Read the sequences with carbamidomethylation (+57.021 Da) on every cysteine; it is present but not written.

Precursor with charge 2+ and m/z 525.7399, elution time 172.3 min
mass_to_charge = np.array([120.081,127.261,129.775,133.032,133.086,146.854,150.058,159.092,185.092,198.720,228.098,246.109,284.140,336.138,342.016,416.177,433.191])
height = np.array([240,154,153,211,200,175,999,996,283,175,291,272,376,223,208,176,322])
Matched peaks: [(150.058, "y1 +M"), (336.138, "y2 +W"), (433.191, "y3 +P"), (246.109, "b3 +STG"), (228.098, "b3-H2O"), (185.092, "internal SP"), (284.140, "internal PW"), (159.092, "immonium W")]
Proposed sequence: STGVWSPWM
Confidence: 95%
Monoisotopic mass: 1049.4641 Da
Share of listed intensity explained: 69%
Cleavages seen: 4 of 8

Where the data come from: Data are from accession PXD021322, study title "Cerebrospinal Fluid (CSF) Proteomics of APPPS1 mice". organism=Mus musculus. Conditions of this sample: material: cerebrospinal fluid; time: adult. enzyme=trypsin. Fragment spectra were generated by HCD and measured on Q Exactive.